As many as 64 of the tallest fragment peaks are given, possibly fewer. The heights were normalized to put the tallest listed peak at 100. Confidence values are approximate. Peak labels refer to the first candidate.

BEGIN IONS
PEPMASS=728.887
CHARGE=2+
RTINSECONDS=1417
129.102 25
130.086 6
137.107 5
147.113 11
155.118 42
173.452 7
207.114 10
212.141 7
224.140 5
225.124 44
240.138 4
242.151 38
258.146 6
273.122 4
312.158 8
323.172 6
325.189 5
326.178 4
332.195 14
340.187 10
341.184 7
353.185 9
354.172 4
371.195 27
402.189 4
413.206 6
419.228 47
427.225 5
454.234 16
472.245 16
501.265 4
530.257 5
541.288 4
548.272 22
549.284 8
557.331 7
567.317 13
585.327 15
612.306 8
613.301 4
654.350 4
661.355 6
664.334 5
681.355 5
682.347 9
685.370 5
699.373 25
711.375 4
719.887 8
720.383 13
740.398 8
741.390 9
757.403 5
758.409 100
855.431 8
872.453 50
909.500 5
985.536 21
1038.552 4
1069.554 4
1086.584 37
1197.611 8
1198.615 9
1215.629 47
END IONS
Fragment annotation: 147.113: y1 +K, 332.195: y3 +GQ, 419.228: y4 +S, 548.272: y5 +E, 661.355: y6 +L, 758.409: y7 +P, 872.453: y8 +N, 985.536: y9 +L, 1086.584: y10 +T, 1215.629: y11 +E, 242.151: b2 +[+26.0157]-SK, 371.195: b3 +E, 472.245: b4 +T, 585.327: b5 +L, 699.373: b6 +N, 1038.552: b9 +PLE, 129.102: y1-H2O, 130.086: y1-NH3, 258.146: y2-NH3, 530.257: y5-H2O, 740.398: y7-H2O, 855.431: y8-NH3, 1069.554: y10-NH3, 1197.611: y11-H2O, 224.140: b2-H2O, 225.124: b2-NH3, 353.185: b3-H2O, 454.234: b4-H2O, 567.317: b5-H2O, 681.355: b6-H2O, 682.347: b6-NH3, 341.184: b6-H2O 2+, 557.331: a5, 719.887: precursor-H2O 2+, 720.383: precursor-NH3 2+, 273.122: int(SGQ), 325.189: int(LNP), 340.187: int(PLE), 427.225: int(PLES), 612.306: int(PLESGQ), 1198.615: y11-H2O isotope
First choice: [+26.0157]-SKETLNPLESGQK
Conf.: likely

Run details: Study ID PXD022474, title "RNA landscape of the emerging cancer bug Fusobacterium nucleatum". Origin (species): Fusobacterium nucleatum subsp. nucleatum ATCC 23726. Sample conditions: strain: ATCC 23726. For digestion, trypsin was used. Run on Orbitrap Fusion, fragmented with HCD.